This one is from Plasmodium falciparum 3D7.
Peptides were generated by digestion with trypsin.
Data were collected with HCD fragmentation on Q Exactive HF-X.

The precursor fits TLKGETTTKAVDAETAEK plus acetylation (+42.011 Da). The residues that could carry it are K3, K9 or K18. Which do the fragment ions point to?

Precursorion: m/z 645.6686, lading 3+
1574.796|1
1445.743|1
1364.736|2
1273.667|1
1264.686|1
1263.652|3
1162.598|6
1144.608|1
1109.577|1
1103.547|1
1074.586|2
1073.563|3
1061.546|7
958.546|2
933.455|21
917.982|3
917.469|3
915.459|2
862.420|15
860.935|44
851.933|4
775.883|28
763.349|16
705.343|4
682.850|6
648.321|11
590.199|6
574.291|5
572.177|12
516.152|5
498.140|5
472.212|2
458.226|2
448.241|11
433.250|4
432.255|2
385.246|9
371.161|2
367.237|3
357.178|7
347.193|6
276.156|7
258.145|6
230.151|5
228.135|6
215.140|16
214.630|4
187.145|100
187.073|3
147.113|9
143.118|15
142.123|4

K3 bears the modification, and the peptide is TLK[Acetyl]GETTTKAVDAETAEK. The evidence from b3 at 385.246, y15(2+) at 775.883 and y10 at 1061.546 fits K3 and not K9. The modification must be on K3, not on K18, to fit y7 at 763.349, y15(2+) at 775.883 and y9 at 933.455.

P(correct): 0.90
Assignments: a2 (187.15), y16(2+) (860.94), y15(2+) (775.88), y9 (933.46), y7 (763.35), b2 (215.14), y8 (862.42), K(ac) immonium (143.12), y6 (648.32), y4 (448.24), y1 (147.11), b3 (385.25), y10 (1061.55), y2 (276.16), int K[Acetyl]GE (357.18), int K[Acetyl]G (228.14), y3 (347.19), y2-18 (258.15), y11 (1162.60), y13(2+) (682.85), int TK (230.15), y16(3+) (574.29), y16-18(2+) (851.93), y12 (1263.65), int GE (187.07), b3-18 (367.24), y9-18(2+) (458.23)